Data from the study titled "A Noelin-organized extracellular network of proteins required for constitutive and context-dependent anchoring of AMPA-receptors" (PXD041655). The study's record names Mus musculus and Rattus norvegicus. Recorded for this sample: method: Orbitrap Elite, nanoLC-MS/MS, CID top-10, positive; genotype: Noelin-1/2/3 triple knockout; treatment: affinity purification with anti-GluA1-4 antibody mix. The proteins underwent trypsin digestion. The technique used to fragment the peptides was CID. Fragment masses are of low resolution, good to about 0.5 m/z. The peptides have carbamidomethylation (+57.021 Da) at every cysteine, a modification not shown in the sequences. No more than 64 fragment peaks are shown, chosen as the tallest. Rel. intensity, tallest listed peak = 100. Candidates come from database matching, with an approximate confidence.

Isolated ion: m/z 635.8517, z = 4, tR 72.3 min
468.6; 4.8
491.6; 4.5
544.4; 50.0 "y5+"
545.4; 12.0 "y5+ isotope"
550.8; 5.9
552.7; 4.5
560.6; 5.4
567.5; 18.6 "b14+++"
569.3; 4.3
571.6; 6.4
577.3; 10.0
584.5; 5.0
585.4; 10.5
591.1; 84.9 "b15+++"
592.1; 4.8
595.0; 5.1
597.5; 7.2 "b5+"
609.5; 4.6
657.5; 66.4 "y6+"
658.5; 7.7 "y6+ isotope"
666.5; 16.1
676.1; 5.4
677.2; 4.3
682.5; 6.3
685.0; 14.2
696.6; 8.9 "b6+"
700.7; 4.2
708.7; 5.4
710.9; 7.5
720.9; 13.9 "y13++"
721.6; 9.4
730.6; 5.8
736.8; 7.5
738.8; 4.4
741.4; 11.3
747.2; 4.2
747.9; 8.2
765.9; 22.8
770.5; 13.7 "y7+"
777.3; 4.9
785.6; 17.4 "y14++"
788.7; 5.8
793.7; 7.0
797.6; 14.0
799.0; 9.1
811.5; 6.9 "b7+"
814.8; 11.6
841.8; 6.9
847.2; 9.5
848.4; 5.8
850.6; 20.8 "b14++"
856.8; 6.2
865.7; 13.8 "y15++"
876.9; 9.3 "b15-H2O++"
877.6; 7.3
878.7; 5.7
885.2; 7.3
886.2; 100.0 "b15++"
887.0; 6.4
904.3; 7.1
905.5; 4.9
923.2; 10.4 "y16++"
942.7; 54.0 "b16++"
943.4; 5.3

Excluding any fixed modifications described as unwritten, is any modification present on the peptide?
No, none to report.

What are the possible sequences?
ERLVVVDCESERLNAILGQIVK
Estimated confidence: 99%

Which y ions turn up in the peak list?
y5, y6, y7, y13, y14, y15 and y16.

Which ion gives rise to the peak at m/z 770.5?
The ion at m/z 770.5 is y7+, corresponding to the last 7 residues (ILGQIVK), charge 1+.